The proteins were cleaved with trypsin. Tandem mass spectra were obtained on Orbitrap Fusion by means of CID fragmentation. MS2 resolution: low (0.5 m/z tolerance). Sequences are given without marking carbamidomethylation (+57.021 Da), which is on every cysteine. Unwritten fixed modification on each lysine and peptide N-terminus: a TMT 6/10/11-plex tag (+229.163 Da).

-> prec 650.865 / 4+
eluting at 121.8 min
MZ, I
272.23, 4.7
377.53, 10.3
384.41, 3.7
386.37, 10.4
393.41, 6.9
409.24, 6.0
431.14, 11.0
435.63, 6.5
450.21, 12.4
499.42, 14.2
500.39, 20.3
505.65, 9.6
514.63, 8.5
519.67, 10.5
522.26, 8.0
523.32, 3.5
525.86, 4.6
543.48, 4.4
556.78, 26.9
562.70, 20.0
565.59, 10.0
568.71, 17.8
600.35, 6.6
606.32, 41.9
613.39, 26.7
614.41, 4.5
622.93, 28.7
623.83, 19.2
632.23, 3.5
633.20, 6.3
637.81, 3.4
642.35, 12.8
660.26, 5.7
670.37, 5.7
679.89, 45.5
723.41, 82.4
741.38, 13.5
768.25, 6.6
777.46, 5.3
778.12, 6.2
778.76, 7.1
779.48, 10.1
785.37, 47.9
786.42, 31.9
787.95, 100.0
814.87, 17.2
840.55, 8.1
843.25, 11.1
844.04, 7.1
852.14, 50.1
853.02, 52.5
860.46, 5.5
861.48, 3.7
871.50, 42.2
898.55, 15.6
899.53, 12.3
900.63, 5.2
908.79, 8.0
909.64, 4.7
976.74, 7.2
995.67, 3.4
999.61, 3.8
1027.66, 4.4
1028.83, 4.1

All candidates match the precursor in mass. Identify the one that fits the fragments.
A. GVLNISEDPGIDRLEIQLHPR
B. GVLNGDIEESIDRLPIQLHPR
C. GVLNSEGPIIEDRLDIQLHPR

Final answer: B, GVLNGDIEESIDRLPIQLHPR. Counting the matched b and y ions gives 7 for A, 23 for B and 8 for C.

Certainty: 99%
Explained peaks: y2+ = 272.23, b2+ = 386.37, y3+ = 409.24, b3+ = 499.42, y4+ = 522.26, y4+ M+1 = 523.32, y9++ = 565.59, y14+++ = 568.71, y15+++ = 606.32, b4+ = 613.39, b4+ M+1 = 614.41, a5+ = 642.35, y11++ = 679.89, y12++ = 723.41, b6+ = 785.37, b13++ = 814.87, y14++ = 852.14, y7+ = 860.46, y7+ M+1 = 861.48, b7+ = 898.55, y15++ = 908.79, b8+ = 1027.66